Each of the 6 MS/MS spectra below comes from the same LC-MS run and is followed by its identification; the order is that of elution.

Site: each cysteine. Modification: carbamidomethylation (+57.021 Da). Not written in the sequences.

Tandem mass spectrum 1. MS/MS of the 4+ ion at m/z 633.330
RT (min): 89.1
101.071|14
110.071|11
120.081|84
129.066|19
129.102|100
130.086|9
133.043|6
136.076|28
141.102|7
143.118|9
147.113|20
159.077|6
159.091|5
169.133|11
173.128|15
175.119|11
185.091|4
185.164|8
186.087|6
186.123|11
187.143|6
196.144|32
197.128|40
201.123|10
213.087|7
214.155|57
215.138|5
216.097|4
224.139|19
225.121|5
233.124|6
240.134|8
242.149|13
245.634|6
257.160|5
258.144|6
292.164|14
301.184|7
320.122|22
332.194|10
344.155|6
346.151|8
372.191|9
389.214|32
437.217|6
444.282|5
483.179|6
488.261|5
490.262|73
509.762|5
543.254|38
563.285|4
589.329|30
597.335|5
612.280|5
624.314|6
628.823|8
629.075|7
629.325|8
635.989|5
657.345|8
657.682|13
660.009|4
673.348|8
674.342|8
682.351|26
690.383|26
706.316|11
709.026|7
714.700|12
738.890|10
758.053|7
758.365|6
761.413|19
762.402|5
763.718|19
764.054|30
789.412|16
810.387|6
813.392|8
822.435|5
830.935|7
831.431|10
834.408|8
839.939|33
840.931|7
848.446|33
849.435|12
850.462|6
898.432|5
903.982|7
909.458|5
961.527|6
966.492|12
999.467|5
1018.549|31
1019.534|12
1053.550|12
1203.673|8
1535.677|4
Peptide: QIFGDYKTTICGKGLSATVTGGQK
Estimated confidence: 99%
Other contenders: n/a
Stretches of unproven order: Q1-I2, G4-D5, G12-K13, G22-Q23
Identified fragments:
m/z 101.071: a(1)+
m/z 120.081: imm F
m/z 129.102: y(1)-H2O+
m/z 130.086: y(1)-NH3+
m/z 133.043: imm C(cam)
m/z 136.076: imm Y
m/z 147.113: y(1)+
m/z 159.077: int(SA)
m/z 173.128: int(LS-CO)
m/z 186.087: int(GQ)
m/z 186.123: int(GK)
m/z 187.143: int(TI-CO)
m/z 197.128: int(TI-H2O)
m/z 201.123: int(LS)
m/z 214.155: a(2)+
m/z 215.138: int(TI)
m/z 216.097: int(TGG)
m/z 224.139: b(2)-H2O+
m/z 225.121: b(2)-NH3+
m/z 242.149: b(2)+
m/z 245.634: y(5)++
m/z 257.160: y(2)-H2O+
m/z 258.144: y(2)-NH3+
m/z 292.164: int(YK)
m/z 320.122: int(FGD)
m/z 332.194: y(3)+
m/z 344.155: int(TGGQ)
m/z 346.151: int(CGK)
m/z 372.191: b(3)-NH3+
m/z 389.214: b(3)+
m/z 444.282: int(KTTI)
m/z 490.262: y(5)+
m/z 543.254: b(5)-H2O+
m/z 589.329: y(6)+
m/z 628.823: precursor-H2O++++
m/z 629.075: precursor-NH3++++
m/z 629.325: precursor-NH3++++ M+1
m/z 657.345: y(19)+++
m/z 657.682: y(19)+++ M+1
m/z 673.348: y(7)-NH3+
m/z 682.351: y(14)++
m/z 690.383: y(7)+
m/z 706.316: b(6)-H2O+
m/z 714.700: b(20)+++
m/z 738.890: y(15)++
m/z 761.413: y(8)+
m/z 763.718: y(22)+++
m/z 764.054: y(22)+++ M+1
m/z 789.412: y(16)++
m/z 830.935: y(17)-H2O++
m/z 831.431: y(9)-NH3+
m/z 834.408: b(7)-H2O+
m/z 839.939: y(17)++
m/z 848.446: y(9)+
m/z 903.982: y(18)++
m/z 961.527: y(10)+
m/z 1018.549: y(11)+
m/z 1203.673: y(13)+

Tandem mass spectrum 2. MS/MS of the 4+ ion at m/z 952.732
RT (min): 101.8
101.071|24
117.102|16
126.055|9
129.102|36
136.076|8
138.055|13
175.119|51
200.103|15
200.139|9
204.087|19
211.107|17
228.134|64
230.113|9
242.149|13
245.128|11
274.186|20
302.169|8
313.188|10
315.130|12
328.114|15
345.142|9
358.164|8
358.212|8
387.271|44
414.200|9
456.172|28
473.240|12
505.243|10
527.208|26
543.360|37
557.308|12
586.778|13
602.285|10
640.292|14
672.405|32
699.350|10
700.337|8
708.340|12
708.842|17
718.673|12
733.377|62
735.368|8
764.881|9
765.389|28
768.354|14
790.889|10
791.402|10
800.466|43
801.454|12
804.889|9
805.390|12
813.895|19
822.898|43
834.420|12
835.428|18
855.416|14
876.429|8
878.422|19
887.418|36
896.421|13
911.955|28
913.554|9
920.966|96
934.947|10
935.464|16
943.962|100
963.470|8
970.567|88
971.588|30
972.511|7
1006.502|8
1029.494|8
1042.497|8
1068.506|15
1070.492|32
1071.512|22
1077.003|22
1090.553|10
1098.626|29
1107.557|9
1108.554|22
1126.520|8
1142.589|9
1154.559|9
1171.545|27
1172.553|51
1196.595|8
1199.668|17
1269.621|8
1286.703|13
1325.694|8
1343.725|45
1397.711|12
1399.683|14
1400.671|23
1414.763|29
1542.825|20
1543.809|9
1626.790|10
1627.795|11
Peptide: VQGEADDLEIKAQTQPDDQAIQAGSTQGLQEGVLVR
Estimated confidence: 99%
Other contenders: n/a
Stretches of unproven order: V1-Q2, G3-E4, D6-I10, K11-A12, T14-Q15, P16-A20, G32-V33
Identified fragments:
m/z 101.071: imm Q
m/z 175.119: y(1)+
m/z 200.139: a(2)+
m/z 211.107: b(2)-NH3+
m/z 228.134: b(2)+
m/z 274.186: y(2)+
m/z 313.188: int(QAI)
m/z 315.130: int(QGE)
m/z 328.114: int(PDD)
m/z 387.271: y(3)+
m/z 414.200: b(4)+
m/z 456.172: int(QPDD)
m/z 527.208: int(PDDQA)
m/z 543.360: y(5)+
m/z 640.292: int(PDDQAI)
m/z 672.405: y(6)+
m/z 699.350: b(13)++
m/z 800.466: y(7)+
m/z 804.889: b(15)-H2O++
m/z 805.390: b(15)-NH3++
m/z 813.895: b(15)++
m/z 913.554: y(8)+
m/z 970.567: y(9)+
m/z 1042.497: a(10)+
m/z 1068.506: b(20)-NH3++
m/z 1070.492: b(10)+
m/z 1077.003: b(20)++
m/z 1098.626: y(10)+
m/z 1108.554: y(31)+++
m/z 1199.668: y(11)+
m/z 1269.621: b(12)+
m/z 1286.703: y(12)+
m/z 1325.694: y(13)-H2O+
m/z 1343.725: y(13)+
m/z 1414.763: y(14)+
m/z 1542.825: y(15)+
m/z 1626.790: b(15)+
m/z 1627.795: b(15)+ M+1

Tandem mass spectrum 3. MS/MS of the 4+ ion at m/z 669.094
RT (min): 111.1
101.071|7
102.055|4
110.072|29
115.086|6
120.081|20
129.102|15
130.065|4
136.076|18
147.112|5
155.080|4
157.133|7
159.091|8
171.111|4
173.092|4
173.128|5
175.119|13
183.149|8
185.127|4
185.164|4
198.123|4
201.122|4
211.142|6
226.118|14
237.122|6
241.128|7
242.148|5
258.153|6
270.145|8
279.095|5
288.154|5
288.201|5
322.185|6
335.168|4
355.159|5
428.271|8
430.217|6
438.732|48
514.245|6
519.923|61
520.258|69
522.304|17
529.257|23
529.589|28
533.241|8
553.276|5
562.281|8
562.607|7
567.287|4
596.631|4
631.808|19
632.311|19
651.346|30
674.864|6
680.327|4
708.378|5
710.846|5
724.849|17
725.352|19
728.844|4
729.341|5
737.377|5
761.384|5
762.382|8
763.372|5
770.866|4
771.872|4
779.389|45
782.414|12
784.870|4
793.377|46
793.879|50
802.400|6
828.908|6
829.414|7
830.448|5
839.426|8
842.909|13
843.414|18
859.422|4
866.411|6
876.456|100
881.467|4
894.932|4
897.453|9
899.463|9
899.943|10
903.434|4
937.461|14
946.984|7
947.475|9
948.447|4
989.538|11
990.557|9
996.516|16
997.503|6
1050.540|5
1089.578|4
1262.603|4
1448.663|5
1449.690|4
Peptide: TRPAQDLVDHEWHVLPQESIFR
Estimated confidence: 99%
Other contenders: n/a
Stretches of unproven order: T1-R2, P3-D6, P16-Q17, S19-I20
Identified fragments:
m/z 101.071: imm Q
m/z 102.055: imm E
m/z 110.072: imm H
m/z 120.081: imm F
m/z 159.091: imm W
m/z 173.128: int(SI-CO)
m/z 175.119: y(1)+
m/z 183.149: int(LP-CO)
m/z 198.123: int(PQ-CO)
m/z 201.122: int(SI)
m/z 211.142: int(LP)
m/z 226.118: int(PQ)
m/z 241.128: b(2)-NH3+
m/z 258.153: b(2)+
m/z 322.185: y(2)+
m/z 335.168: b(6)++
m/z 355.159: int(PQE)
m/z 430.217: y(7)-NH3++
m/z 438.732: y(7)++
m/z 522.304: y(4)+
m/z 529.257: b(13)+++
m/z 529.589: b(13)+++ M+1
m/z 562.281: b(14)+++
m/z 567.287: b(10)++
m/z 631.808: b(11)++
m/z 632.311: b(11)++ M+1
m/z 651.346: y(5)+
m/z 724.849: b(12)++
m/z 725.352: b(12)++ M+1
m/z 761.384: y(6)-H2O+
m/z 762.382: y(6)-NH3+
m/z 782.414: b(7)+
m/z 784.870: b(13)-NH3++
m/z 793.377: b(13)++
m/z 793.879: b(13)++ M+1
m/z 839.426: y(13)++
m/z 842.909: b(14)++
m/z 843.414: b(14)++ M+1
m/z 859.422: y(7)-NH3+
m/z 876.456: y(7)+
m/z 881.467: b(8)+
m/z 899.463: b(15)++
m/z 937.461: y(15)-H2O++
m/z 989.538: y(8)+
m/z 996.516: b(9)+
m/z 1262.603: b(11)+

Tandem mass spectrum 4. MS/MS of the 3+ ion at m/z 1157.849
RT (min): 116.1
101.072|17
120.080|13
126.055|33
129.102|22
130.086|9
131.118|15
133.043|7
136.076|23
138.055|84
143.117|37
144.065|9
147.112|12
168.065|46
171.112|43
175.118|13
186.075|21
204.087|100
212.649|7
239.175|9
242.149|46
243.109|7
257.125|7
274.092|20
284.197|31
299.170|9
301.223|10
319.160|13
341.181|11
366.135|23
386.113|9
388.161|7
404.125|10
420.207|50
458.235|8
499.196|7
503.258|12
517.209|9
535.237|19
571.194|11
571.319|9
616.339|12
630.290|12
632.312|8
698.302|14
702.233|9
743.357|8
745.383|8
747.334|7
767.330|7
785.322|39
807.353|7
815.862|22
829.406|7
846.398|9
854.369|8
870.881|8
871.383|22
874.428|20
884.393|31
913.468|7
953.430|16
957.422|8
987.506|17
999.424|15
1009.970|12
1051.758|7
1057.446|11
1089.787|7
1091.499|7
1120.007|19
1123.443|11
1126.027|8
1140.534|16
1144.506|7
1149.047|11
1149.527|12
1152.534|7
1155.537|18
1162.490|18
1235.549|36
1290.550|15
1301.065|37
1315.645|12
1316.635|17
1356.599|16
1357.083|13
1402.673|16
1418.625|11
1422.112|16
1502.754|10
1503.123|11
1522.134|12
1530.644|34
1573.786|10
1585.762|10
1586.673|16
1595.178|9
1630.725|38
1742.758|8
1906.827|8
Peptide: GILQGCNQMCAGYLFQPDKQYDVSYDTGDK
Estimated confidence: 99%
Other contenders: n/a
Stretches of unproven order: G1-I2, G5-C6, F15-Q16, G28-D29
Identified fragments:
m/z 101.072: imm Q
m/z 120.080: imm F
m/z 129.102: y(1)-H2O+
m/z 130.086: y(1)-NH3+
m/z 133.043: imm C(cam)
m/z 136.076: imm Y
m/z 143.117: a(2)+
m/z 147.112: y(1)+
m/z 171.112: b(2)+
m/z 242.149: int(LQ)
m/z 243.109: int(NQ)
m/z 284.197: b(3)+
m/z 299.170: int(LQG)
m/z 319.160: y(3)+
m/z 341.181: int(PDK)
m/z 420.207: y(4)+
m/z 535.237: y(5)+
m/z 698.302: y(6)+
m/z 743.357: b(7)+
m/z 747.334: int(PDKQYD)
m/z 767.330: y(13)++
m/z 785.322: y(7)+
m/z 807.353: y(14)-NH3++
m/z 815.862: y(14)++
m/z 854.369: b(8)-NH3+
m/z 870.881: y(15)-H2O++
m/z 871.383: y(15)-NH3++
m/z 884.393: y(8)+
m/z 953.430: y(16)++
m/z 999.424: y(9)+
m/z 1009.970: y(17)++
m/z 1091.499: b(19)++
m/z 1120.007: y(19)++
m/z 1155.537: b(20)++
m/z 1162.490: b(10)+
m/z 1235.549: y(21)++
m/z 1290.550: b(12)+
m/z 1301.065: y(22)++
m/z 1356.599: y(23)-NH3++
m/z 1418.625: y(12)+
m/z 1422.112: y(24)++
m/z 1522.134: y(26)-NH3++
m/z 1530.644: y(26)++
m/z 1630.725: y(14)+

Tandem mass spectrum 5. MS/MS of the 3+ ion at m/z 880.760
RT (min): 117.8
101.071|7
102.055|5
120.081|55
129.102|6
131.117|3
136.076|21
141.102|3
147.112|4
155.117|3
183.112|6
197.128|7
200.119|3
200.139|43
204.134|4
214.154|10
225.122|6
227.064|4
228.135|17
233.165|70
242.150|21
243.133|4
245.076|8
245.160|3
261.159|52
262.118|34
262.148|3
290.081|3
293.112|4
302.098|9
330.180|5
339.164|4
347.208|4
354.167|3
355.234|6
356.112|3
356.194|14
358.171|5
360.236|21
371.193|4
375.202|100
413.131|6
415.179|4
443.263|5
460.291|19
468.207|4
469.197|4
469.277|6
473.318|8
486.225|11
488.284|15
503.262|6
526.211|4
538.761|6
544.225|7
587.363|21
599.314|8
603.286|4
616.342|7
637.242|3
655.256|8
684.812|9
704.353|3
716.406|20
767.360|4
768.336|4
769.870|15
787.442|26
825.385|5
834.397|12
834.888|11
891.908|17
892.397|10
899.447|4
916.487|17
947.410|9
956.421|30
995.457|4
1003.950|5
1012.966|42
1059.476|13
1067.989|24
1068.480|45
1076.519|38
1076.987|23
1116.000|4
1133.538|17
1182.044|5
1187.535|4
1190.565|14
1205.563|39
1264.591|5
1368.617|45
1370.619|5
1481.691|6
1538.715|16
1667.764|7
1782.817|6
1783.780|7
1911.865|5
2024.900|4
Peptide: IFNIQLEDEGLYECEAENIRGK
Estimated confidence: 99%
Other contenders: n/a
Stretches of unproven order: I1-F2
Identified fragments:
m/z 101.071: imm Q
m/z 102.055: imm E
m/z 120.081: imm F
m/z 129.102: y(1)-H2O+
m/z 136.076: imm Y
m/z 147.112: y(1)+
m/z 200.139: int(NI-CO)
m/z 204.134: y(2)+
m/z 214.154: int(IQ-CO)
m/z 225.122: int(LE-H2O)
m/z 227.064: int(ED-H2O)
m/z 228.135: int(NI)
m/z 233.165: a(2)+
m/z 242.150: int(IQ)
m/z 243.133: int(LE)
m/z 245.076: int(ED)
m/z 261.159: b(2)+
m/z 262.118: int(FN)
m/z 290.081: int(EC)
m/z 293.112: int(YE)
m/z 302.098: int(DEG)
m/z 347.208: a(3)+
m/z 355.234: int(IQL)
m/z 356.194: int(NIQ)
m/z 358.171: b(3)-NH3+
m/z 360.236: y(3)+
m/z 371.193: int(QLE)
m/z 375.202: b(3)+
m/z 415.179: int(DEGL)
m/z 460.291: a(4)+
m/z 469.277: int(NIQL)
m/z 473.318: y(4)+
m/z 488.284: b(4)+
m/z 503.262: int(FNIQ)
m/z 538.761: y(9)++
m/z 587.363: y(5)+
m/z 599.314: b(5)-NH3+
m/z 603.286: y(10)++
m/z 616.342: b(5)+
m/z 684.812: y(11)++
m/z 716.406: y(6)+
m/z 769.870: y(13)++
m/z 787.442: y(7)+
m/z 825.385: y(14)-H2O++
m/z 834.397: y(14)++
m/z 891.908: y(15)++
m/z 899.447: y(8)-NH3+
m/z 916.487: y(8)+
m/z 947.410: y(16)-H2O++
m/z 956.421: y(16)++
m/z 1003.950: y(17)-H2O++
m/z 1012.966: y(17)++
m/z 1059.476: y(9)-NH3+
m/z 1067.989: y(18)-H2O++
m/z 1068.480: y(18)-NH3++
m/z 1076.519: y(9)+
m/z 1076.987: y(18)++
m/z 1133.538: y(19)++
m/z 1182.044: y(20)-NH3++
m/z 1187.535: y(10)-H2O+
m/z 1190.565: y(20)++
m/z 1205.563: y(10)+
m/z 1368.617: y(11)+
m/z 1481.691: y(12)+
m/z 1538.715: y(13)+
m/z 1667.764: y(14)+
m/z 1782.817: y(15)+
m/z 1911.865: y(16)+
m/z 2024.900: y(17)+

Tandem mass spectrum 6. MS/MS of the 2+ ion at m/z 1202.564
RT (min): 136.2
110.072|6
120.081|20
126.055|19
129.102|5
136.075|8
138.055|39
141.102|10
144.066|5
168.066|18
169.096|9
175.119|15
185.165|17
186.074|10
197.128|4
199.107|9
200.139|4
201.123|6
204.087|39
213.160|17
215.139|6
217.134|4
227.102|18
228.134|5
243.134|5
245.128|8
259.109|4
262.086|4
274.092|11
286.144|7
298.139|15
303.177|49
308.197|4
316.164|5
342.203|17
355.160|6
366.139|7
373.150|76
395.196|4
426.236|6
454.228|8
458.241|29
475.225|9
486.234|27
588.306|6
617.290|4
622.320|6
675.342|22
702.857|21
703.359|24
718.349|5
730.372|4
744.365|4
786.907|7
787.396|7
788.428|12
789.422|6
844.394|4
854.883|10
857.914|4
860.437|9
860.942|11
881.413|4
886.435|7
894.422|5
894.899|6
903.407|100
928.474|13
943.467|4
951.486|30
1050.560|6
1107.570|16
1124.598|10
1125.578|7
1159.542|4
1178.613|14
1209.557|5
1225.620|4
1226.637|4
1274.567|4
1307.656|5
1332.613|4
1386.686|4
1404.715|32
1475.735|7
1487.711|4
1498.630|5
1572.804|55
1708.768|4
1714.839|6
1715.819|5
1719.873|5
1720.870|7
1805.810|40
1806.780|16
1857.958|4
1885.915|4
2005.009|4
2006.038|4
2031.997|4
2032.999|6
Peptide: [-17.0265]-QFNLIPPICEQAEYHMFQR
Estimated confidence: 99%
Other contenders: n/a
Stretches of unproven order: Q1-F2, P7-I8, C9-E10, Q11-E13, H15-F17
Identified fragments:
m/z 110.072: imm H
m/z 120.081: imm F
m/z 136.075: imm Y
m/z 175.119: y(1)+
m/z 259.109: b(2)+
m/z 303.177: y(2)+
m/z 308.197: int(IPP)
m/z 373.150: b(3)+
m/z 458.241: a(4)+
m/z 486.234: b(4)+
m/z 718.349: y(5)+
m/z 854.883: y(13)++
m/z 881.413: y(6)+
m/z 894.899: y(14)-NH3++
m/z 903.407: y(14)++
m/z 1209.557: y(9)+
m/z 1498.630: y(11)+
m/z 1708.768: y(13)+
m/z 1805.810: y(14)+
m/z 1806.780: b(15)-NH3+
m/z 2031.997: y(16)+
m/z 2032.999: y(16)+ M+1
Probable second peptide in the scan: VLEVDSERPVTCTLDGLFPAPEAGVYLSLGDQR (3+, m/z 1201.94): b(2)+ 213.160, b(3)+ 342.203, y(4)+ 475.225, y(6)+ 675.342, y(7)+ 788.428, b(8)+ 928.474, y(8)+ 951.486, y(9)+ 1050.560, b(10)+ 1124.598, y(11)+ 1178.613, y(12)+ 1307.656, y(13)+ 1404.715, y(15)+ 1572.804, b(15)+ 1714.839, y(16)+ 1719.873, y(19)+ 2005.009

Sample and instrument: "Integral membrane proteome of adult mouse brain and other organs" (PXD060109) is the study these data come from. Organism of origin: Mus musculus. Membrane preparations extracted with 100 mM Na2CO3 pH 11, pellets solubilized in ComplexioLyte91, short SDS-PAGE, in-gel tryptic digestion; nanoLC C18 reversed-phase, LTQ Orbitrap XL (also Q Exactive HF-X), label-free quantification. Experimental condition: genotype: wild type; material: forebrain; extract: integral membrane fraction (carbonate-extracted); time: adult. For digestion, trypsin was used.